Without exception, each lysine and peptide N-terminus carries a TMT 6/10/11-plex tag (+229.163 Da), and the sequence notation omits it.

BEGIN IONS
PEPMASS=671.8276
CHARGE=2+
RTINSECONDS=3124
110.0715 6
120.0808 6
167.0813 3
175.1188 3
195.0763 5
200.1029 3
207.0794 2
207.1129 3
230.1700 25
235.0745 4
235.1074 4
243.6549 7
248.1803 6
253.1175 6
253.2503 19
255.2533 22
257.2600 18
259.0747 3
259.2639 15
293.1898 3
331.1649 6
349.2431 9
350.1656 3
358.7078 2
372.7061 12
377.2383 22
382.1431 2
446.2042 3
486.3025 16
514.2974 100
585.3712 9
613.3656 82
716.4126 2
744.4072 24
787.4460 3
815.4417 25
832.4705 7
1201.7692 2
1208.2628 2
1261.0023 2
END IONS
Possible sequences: {"FHVMAQM[Oxidation]SF": "99%"}
Modifications: oxidation on M7 | Theoretical neutral mass: 1341.6413 Da | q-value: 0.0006 | Source protein: Cupin type-1 domain-containing protein (KIW84_024656, A0A9D5BCZ9) | Protein positions: 341-349 | Organism: Pisum sativum | Precursor neutral mass: 1341.641 Da | Specificity: one end was not made by the enzyme
Ion assignments: imm(H) 110.0715 | imm(F) 120.0808 | int AQ 200.1029 | int M[Oxidation]S-CO 207.0794 | intact tag 230.1700 | int M[Oxidation]S 235.0745 | y(2)-H2O 235.1074 | y(2) 253.1175 | a(1) 349.2431 | b(4)++ 372.7061 | b(1) 377.2383 | y(3)-H2O 382.1431 | a(2) 486.3025 | b(2) 514.2974 | a(3) 585.3712 | b(3) 613.3656 | a(4) 716.4126 | b(4) 744.4072 | a(5) 787.4460 | b(5) 815.4417

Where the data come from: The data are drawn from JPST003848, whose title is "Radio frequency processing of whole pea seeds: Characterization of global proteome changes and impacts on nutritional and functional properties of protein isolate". Taxon: Lathyrus oleraceus subsp. oleraceus. Enzyme: trypsin. Run on Q Exactive.